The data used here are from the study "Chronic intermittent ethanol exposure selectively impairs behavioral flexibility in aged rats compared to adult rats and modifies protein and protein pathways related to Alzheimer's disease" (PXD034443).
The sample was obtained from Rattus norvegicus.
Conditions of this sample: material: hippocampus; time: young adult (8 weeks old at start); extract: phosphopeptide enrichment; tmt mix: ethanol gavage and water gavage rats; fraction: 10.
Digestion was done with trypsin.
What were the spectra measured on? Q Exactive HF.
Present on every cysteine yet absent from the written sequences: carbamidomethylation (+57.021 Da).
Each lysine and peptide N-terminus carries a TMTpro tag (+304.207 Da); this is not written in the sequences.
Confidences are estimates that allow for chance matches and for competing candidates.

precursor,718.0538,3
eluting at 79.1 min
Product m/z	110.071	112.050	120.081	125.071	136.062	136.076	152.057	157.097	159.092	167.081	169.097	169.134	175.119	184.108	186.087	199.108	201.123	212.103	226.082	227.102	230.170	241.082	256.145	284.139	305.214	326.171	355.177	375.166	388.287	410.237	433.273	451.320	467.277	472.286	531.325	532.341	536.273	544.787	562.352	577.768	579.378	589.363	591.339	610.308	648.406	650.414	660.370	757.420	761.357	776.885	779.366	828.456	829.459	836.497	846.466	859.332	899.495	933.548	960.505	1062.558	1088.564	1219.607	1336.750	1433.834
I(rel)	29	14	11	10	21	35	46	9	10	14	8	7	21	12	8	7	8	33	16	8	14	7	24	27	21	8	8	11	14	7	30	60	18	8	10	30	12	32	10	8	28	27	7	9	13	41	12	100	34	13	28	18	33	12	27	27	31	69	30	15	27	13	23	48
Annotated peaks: y1 +K at 451.320, y2 +Q at 579.378, y3 +A at 650.414, y4 +W at 836.497, y5 +P at 933.548, y5^2+ at 467.277, b1 +Q at 433.273, b2 +V at 532.341, b3 +G at 589.363, b5 +QE at 846.466, b6 +N at 960.505, b7 +Q at 1088.564, b8 +M at 1219.607, y2-NH3 at 562.352, y4-NH3^2+ at 410.237, b5-H2O at 828.456, internal PWA at 355.177, imm(W) at 159.092, whole tag at 305.214
Peptide call: QVGQENQMPWAQK
Estimated probability: 99%
Alternatives: none in contention
Chemical formula: C82[13C]14H152N22[15N]4O27S
Calculated mass: 2151.1392 Da
Precursor error: +0.2 ppm
Share of listed intensity explained: 35%
Bond coverage: 11 of 12
Protein match: Maleylacetoacetate isomerase (Gstz1, P57113)
Residues: 121-133
Organism: Rattus norvegicus